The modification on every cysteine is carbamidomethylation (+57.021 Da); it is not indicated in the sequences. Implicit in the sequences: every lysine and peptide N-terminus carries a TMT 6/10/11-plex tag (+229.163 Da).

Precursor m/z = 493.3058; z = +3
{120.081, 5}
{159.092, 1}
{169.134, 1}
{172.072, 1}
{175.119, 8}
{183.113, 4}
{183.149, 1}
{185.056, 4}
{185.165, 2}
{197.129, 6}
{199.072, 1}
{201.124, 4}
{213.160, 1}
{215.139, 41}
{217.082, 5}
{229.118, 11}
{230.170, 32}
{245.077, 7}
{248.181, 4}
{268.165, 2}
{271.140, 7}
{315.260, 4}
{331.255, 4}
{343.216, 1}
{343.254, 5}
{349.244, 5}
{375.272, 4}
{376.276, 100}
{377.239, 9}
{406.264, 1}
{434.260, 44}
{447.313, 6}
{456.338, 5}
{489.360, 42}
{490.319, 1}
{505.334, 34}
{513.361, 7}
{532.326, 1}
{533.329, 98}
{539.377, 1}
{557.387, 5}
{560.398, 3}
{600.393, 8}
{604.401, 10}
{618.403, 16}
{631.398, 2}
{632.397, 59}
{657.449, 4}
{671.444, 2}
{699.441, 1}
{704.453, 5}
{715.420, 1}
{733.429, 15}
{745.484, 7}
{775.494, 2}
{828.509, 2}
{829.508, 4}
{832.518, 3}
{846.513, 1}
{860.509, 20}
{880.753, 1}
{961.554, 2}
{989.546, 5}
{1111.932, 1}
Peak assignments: 376.276 -> y1 +K; 489.360 -> y2 +I; 618.403 -> y3 +E; 733.429 -> y4 +D; 846.513 -> y5 +L; 377.239 -> b1 +F; 434.260 -> b2 +G; 533.329 -> b3 +V; 632.397 -> b4 +V; 745.484 -> b5 +L; 860.509 -> b6 +D; 989.546 -> b7 +E; 600.393 -> y3-H2O; 715.420 -> y4-H2O; 828.509 -> y5-H2O; 349.244 -> a1; 406.264 -> a2; 505.334 -> a3; 604.401 -> a4; 832.518 -> a6; 961.554 -> a7; 185.165 -> internal VL-CO; 201.124 -> internal LD-CO; 213.160 -> internal VL; 217.082 -> internal DE-CO; 229.118 -> internal LD; 245.077 -> internal DE; 120.081 -> F immonium; 230.170 -> whole tag
Possible identities:
* FGVVLDEIK, probability 99%
Modifications: only the fixed ones; Error: -0.1 ppm; Cleavages seen: 8 of 8; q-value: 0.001; Observed mass: 1476.896 Da; Residues the ladder does not order: none

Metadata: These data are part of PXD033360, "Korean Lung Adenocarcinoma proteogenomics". Sample from Homo sapiens. The sample: material: lung tissue; clinical group: never-smoker lung adenocarcinoma without EGFR or ALK alteration; extract: tryptic peptides, high-pH reversed-phase fraction, global proteome; fraction: 11. The peptides result from digestion with trypsin. Instrument = Q Exactive; fragmentation = HCD.